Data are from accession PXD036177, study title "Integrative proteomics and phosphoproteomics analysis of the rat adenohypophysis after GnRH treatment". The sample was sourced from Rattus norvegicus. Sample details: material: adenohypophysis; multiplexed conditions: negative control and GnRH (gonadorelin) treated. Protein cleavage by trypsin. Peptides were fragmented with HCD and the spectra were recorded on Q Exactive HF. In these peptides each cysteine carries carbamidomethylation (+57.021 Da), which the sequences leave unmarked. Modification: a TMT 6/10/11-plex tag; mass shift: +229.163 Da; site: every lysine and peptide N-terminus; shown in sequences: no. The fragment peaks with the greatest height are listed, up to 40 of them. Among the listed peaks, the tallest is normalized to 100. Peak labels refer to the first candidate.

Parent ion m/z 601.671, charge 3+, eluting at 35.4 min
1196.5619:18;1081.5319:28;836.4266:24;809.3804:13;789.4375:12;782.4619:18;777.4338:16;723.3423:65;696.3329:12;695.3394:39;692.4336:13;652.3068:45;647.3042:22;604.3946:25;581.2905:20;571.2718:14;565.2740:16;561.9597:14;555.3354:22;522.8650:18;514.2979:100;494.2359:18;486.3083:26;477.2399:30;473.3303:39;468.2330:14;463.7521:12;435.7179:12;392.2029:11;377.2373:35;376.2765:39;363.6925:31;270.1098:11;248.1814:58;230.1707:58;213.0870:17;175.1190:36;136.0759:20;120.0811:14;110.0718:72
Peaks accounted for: 175.12: y1, 571.27: y4, 809.38: y6, 555.34: b3, 782.46: b5, 110.07: imm(H), 230.17: whole tag
Peptide: PVEVQVITHHMQR [0.45]; or PIDVQVITHHMQR [0.20]; or none of these [0.35]
More than one sequence is compatible with the scan.
Observed mass: 1801.991 Da